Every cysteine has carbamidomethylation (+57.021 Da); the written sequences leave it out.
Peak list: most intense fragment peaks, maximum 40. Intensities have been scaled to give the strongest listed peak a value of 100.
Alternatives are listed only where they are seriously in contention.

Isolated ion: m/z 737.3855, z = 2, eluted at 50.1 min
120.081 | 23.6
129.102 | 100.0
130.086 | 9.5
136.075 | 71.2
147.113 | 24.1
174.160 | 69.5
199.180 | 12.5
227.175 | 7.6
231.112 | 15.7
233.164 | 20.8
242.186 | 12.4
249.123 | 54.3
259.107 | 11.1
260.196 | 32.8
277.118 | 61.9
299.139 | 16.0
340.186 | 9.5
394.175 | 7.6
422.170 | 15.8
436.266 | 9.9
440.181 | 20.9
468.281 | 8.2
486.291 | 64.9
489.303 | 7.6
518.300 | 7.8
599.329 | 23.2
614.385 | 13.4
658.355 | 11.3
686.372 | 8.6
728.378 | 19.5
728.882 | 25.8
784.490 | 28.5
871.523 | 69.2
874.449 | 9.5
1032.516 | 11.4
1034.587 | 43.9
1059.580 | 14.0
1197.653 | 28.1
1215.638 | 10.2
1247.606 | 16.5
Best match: EFYYSGLKPEIK
ID confidence: 0.99
Next best: none in contention
Mods: none
Chemical formula: C71H104N14O20
Calculated mass: 1472.7551 Da
Precursor mass error: +0.9 ppm
Share of listed intensity explained: 76%
Bond coverage: 8 of 11
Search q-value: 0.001
Source protein: Ty3 transposon capsid-like protein domain-containing protein (CAALFM_C100270WA, A0A1D8PC75)
Protein positions: 170-181
Observed mass: 1472.756 Da
Fragment annotation: 147.113 -> y(1), 260.196 -> y(2), 486.291 -> y(4), 614.385 -> y(5), 784.490 -> y(7), 871.523 -> y(8), 436.266 -> y(8)++, 1034.587 -> y(9), 1197.653 -> y(10), 599.329 -> y(10)++, 277.118 -> b(2), 440.181 -> b(3), 129.102 -> y(1)-H2O, 130.086 -> y(1)-NH3, 242.186 -> y(2)-H2O, 468.281 -> y(4)-H2O, 259.107 -> b(2)-H2O, 422.170 -> b(3)-H2O, 249.123 -> a(2), 728.378 -> prec-H2O++, 340.186 -> internal PEI, 120.081 -> immonium F, 136.075 -> immonium Y, 728.882 -> prec-H2O++ iso1

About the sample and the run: Taxonomy: Candida albicans. Recorded for this sample: strain: SC5314; material: biofilm-derived extracellular vesicles; medium: RPMI 1640 with HEPES; time: 48 h biofilm growth. Digestion enzyme: trypsin. Tandem mass spectra were obtained on Q Exactive HF.